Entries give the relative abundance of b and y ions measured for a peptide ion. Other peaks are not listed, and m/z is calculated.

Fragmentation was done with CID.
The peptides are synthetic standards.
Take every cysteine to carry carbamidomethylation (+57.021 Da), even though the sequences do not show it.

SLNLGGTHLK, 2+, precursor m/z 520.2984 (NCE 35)
1) pic 201.123 intensité 9 "b(2)"
2) pic 260.197 intensité 7 "y(2)"
3) pic 315.166 intensité 22 "b(3)"
4) pic 397.256 intensité 4 "y(3)"
5) pic 420.240 intensité 48 "y(8)++"
6) pic 428.250 intensité 13 "b(4)"
7) pic 476.782 intensité 7 "y(9)++"
8) pic 485.272 intensité 4 "b(5)"
9) pic 498.303 intensité 7 "y(4)"
10) pic 555.325 intensité 15 "y(5)"
11) pic 612.346 intensité 100 "y(6)"
12) pic 725.430 intensité 28 "y(7)"
13) pic 780.400 intensité 9 "b(8)"
14) pic 839.473 intensité 43 "y(8)"
15) pic 893.484 intensité 15 "b(9)"

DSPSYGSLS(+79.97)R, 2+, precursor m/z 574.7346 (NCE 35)
1) pic 175.119 intensité 2 "y(1)"
2) pic 203.066 intensité 2 "b(2)"
3) pic 342.117 intensité 3 "y(2)"
4) pic 387.151 intensité 8 "b(4)"
5) pic 425.179 intensité 33 "y(7)++"
6) pic 455.201 intensité 2 "y(3)"
7) pic 473.705 intensité 100 "y(8)++"
8) pic 517.221 intensité 31 "y(9)++"
9) pic 542.233 intensité 24 "y(4)"
10) pic 550.214 intensité 11 "b(5)"
11) pic 599.255 intensité 18 "y(5)"
12) pic 607.236 intensité 2 "b(6)"
13) pic 694.268 intensité 2 "b(7)"
14) pic 762.318 intensité 6 "y(6)"
15) pic 807.352 intensité 1 "b(8)"
16) pic 849.350 intensité 3 "y(7)"
17) pic 946.403 intensité 6 "y(8)"
18) pic 974.350 intensité 1 "b(9)"

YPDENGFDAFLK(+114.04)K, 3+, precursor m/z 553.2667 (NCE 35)
1) pic 251.671 intensité 2 "y(3)++"
2) pic 261.123 intensité 15 "b(2)"
3) pic 325.205 intensité 20 "y(4)++"
4) pic 360.724 intensité 22 "y(5)++"
5) pic 376.150 intensité 3 "b(3)"
6) pic 389.251 intensité 55 "y(2)"
7) pic 418.237 intensité 10 "y(6)++"
8) pic 491.771 intensité 3 "y(7)++"
9) pic 502.335 intensité 100 "y(3)"
10) pic 505.193 intensité 23 "b(4)"
11) pic 520.282 intensité 4 "y(8)++"
12) pic 577.304 intensité 3 "y(9)++"
13) pic 619.236 intensité 9 "b(5)"
14) pic 649.403 intensité 75 "y(4)"
15) pic 676.257 intensité 28 "b(6)"
16) pic 699.338 intensité 12 "y(11)++"
17) pic 720.440 intensité 23 "y(5)"
18) pic 747.865 intensité 9 "y(12)++"
19) pic 823.326 intensité 11 "b(7)"
20) pic 835.467 intensité 16 "y(6)"
21) pic 938.353 intensité 50 "b(8)"
22) pic 1009.390 intensité 39 "b(9)"
23) pic 1156.458 intensité 6 "b(10)"
24) pic 1269.542 intensité 3 "b(11)"

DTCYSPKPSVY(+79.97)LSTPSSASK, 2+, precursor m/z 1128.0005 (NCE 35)
1) pic 377.113 intensité 2 "b(3)"
2) pic 392.214 intensité 4 "y(4)"
3) pic 479.246 intensité 3 "y(5)"
4) pic 540.176 intensité 4 "b(4)"
5) pic 560.750 intensité 1 "y(10)++"
6) pic 576.299 intensité 79 "y(6)"
7) pic 610.284 intensité 4 "y(11)++"
8) pic 627.208 intensité 6 "b(5)"
9) pic 677.346 intensité 13 "y(7)"
10) pic 689.773 intensité 1 "b(11)++"
11) pic 702.326 intensité 15 "y(13)++"
12) pic 746.315 intensité 5 "b(12)++"
13) pic 764.378 intensité 19 "y(8)"
14) pic 766.374 intensité 10 "y(14)++"
15) pic 789.831 intensité 1 "b(13)++"
16) pic 814.900 intensité 37 "y(15)++"
17) pic 852.356 intensité 7 "b(7)"
18) pic 858.416 intensité 18 "y(16)++"
19) pic 877.463 intensité 12 "y(9)"
20) pic 932.397 intensité 2 "b(16)++"
21) pic 939.948 intensité 15 "y(17)++"
22) pic 949.408 intensité 4 "b(8)"
23) pic 975.913 intensité 2 "b(17)++"
24) pic 1011.432 intensité 15 "b(18)++"
25) pic 1019.963 intensité 12 "y(18)++"
26) pic 1036.440 intensité 9 "b(9)"
27) pic 1054.948 intensité 7 "b(19)++"
28) pic 1070.487 intensité 97 "y(19)++"
29) pic 1120.492 intensité 5 "y(10)"
30) pic 1135.509 intensité 2 "b(10)"
31) pic 1219.561 intensité 5 "y(11)"
32) pic 1306.593 intensité 11 "y(12)"
33) pic 1378.538 intensité 7 "b(11)"
34) pic 1403.645 intensité 100 "y(13)"
35) pic 1491.623 intensité 19 "b(12)"
36) pic 1531.740 intensité 8 "y(14)"
37) pic 1578.655 intensité 4 "b(13)"
38) pic 1628.793 intensité 30 "y(15)"
39) pic 1679.702 intensité 21 "b(14)"
40) pic 1715.825 intensité 8 "y(16)"
41) pic 1776.755 intensité 1 "b(15)"
42) pic 1863.787 intensité 2 "b(16)"

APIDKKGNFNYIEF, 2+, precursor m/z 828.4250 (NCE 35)
1) pic 282.181 intensité 2 "b(3)"
2) pic 295.129 intensité 2 "y(2)"
3) pic 397.208 intensité 19 "b(4)"
4) pic 408.213 intensité 3 "y(3)"
5) pic 486.269 intensité 1 "b(9)++"
6) pic 525.303 intensité 11 "b(5)"
7) pic 543.291 intensité 3 "b(10)++"
8) pic 566.277 intensité 2 "y(9)++"
9) pic 571.276 intensité 4 "y(4)"
10) pic 624.822 intensité 14 "b(11)++"
11) pic 630.325 intensité 7 "y(10)++"
12) pic 653.398 intensité 10 "b(6)"
13) pic 681.364 intensité 100 "b(12)++"
14) pic 685.319 intensité 2 "y(5)"
15) pic 687.838 intensité 9 "y(11)++"
16) pic 710.420 intensité 19 "b(7)"
17) pic 744.380 intensité 10 "y(12)++"
18) pic 745.886 intensité 79 "b(13)++"
19) pic 792.906 intensité 18 "y(13)++"
20) pic 971.531 intensité 14 "b(9)"
21) pic 1003.452 intensité 3 "y(8)"
22) pic 1085.574 intensité 15 "b(10)"
23) pic 1131.547 intensité 16 "y(9)"
24) pic 1248.637 intensité 13 "b(11)"
25) pic 1259.642 intensité 19 "y(10)"
26) pic 1361.721 intensité 8 "b(12)"
27) pic 1374.669 intensité 11 "y(11)"
28) pic 1487.753 intensité 3 "y(12)"

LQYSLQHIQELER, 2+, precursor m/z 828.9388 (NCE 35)
1) pic 242.150 intensité 4 "b(2)"
2) pic 304.162 intensité 3 "y(2)"
3) pic 405.213 intensité 5 "b(3)"
4) pic 417.246 intensité 12 "y(3)"
5) pic 462.749 intensité 3 "y(7)++"
6) pic 492.245 intensité 6 "b(4)"
7) pic 526.778 intensité 2 "y(8)++"
8) pic 546.288 intensité 16 "y(4)"
9) pic 583.320 intensité 4 "y(9)++"
10) pic 605.329 intensité 7 "b(5)"
11) pic 626.836 intensité 12 "y(10)++"
12) pic 674.347 intensité 48 "y(5)"
13) pic 708.367 intensité 100 "y(11)++"
14) pic 733.388 intensité 7 "b(6)"
15) pic 772.397 intensité 10 "y(12)++"
16) pic 787.431 intensité 46 "y(6)"
17) pic 870.447 intensité 22 "b(7)"
18) pic 924.490 intensité 90 "y(7)"
19) pic 983.531 intensité 30 "b(8)"
20) pic 1052.548 intensité 54 "y(8)"
21) pic 1111.589 intensité 13 "b(9)"
22) pic 1165.632 intensité 19 "y(9)"
23) pic 1240.632 intensité 13 "b(10)"
24) pic 1252.664 intensité 26 "y(10)"
25) pic 1353.716 intensité 7 "b(11)"
26) pic 1415.728 intensité 27 "y(11)"
27) pic 1482.759 intensité 11 "b(12)"

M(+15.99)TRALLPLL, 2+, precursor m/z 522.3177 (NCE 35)
1) pic 245.186 intensité 3 "y(2)"
2) pic 342.239 intensité 84 "y(3)"
3) pic 400.228 intensité 34 "b(7)++"
4) pic 448.800 intensité 2 "y(8)++"
5) pic 455.323 intensité 10 "y(4)"
6) pic 456.770 intensité 54 "b(8)++"
7) pic 476.229 intensité 2 "b(4)"
8) pic 589.313 intensité 10 "b(5)"
9) pic 702.397 intensité 100 "b(6)"
10) pic 799.449 intensité 2 "b(7)"
11) pic 912.534 intensité 7 "b(8)"